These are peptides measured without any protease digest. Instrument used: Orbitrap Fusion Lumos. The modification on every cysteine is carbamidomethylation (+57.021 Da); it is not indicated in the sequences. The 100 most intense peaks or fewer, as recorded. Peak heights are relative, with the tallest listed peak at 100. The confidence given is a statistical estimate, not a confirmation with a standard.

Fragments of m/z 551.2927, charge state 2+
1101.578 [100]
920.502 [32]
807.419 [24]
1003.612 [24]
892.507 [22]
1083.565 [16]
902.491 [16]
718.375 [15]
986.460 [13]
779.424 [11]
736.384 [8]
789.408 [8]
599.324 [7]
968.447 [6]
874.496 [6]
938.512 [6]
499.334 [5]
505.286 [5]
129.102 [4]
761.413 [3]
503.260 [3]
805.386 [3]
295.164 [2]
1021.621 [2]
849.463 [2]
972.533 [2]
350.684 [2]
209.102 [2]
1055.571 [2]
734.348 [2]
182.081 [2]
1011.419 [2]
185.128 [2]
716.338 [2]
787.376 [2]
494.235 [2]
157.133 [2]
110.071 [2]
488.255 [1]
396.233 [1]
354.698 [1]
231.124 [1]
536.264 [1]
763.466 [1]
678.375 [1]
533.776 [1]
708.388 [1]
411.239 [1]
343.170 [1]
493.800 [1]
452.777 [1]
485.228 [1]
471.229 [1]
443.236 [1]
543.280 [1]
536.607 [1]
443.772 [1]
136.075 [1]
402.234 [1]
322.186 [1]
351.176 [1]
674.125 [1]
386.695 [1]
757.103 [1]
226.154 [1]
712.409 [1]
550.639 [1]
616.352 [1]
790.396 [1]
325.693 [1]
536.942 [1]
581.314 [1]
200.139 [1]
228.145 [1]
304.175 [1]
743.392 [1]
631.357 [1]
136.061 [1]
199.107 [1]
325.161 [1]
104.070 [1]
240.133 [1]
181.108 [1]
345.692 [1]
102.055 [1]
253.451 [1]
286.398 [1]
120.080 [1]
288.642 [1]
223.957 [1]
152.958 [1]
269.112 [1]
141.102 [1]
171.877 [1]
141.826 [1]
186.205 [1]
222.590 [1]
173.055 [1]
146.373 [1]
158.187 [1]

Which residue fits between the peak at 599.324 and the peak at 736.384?
Taking the difference yields 137.060, in agreement with histidine (H), residue mass 137.059.

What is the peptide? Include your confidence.
1) EGRQKHALY - 99%

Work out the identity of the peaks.
182.081: y1, 295.164: y2, 503.260: y4, 631.357: y5, 972.533: y8, 343.170: b3, 471.229: b4, 599.324: b5, 736.384: b6, 807.419: b7, 920.502: b8, 325.161: b3-H2O, 581.314: b5-H2O, 718.375: b6-H2O, 789.408: b7-H2O, 790.396: b7-NH3, 902.491: b8-H2O, 102.055: a1, 443.236: a4, 708.388: a6, 779.424: a7, 892.507: a8, 1101.578: precursor, 322.186: int. HAL, 110.071: imm. H, 136.075: imm. Y

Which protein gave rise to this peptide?
Ubiquitin carboxyl-terminal hydrolase 34 (USP34, Q70CQ2, Homo sapiens), residues 970 to 978.

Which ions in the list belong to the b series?
b3, b4, b5, b6, b7 and b8.

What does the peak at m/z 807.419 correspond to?
m/z 807.419 represents b7, namely the first 7 residues (EGRQKHA), charge 1+.

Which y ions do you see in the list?
y1, y2, y4, y5 and y8.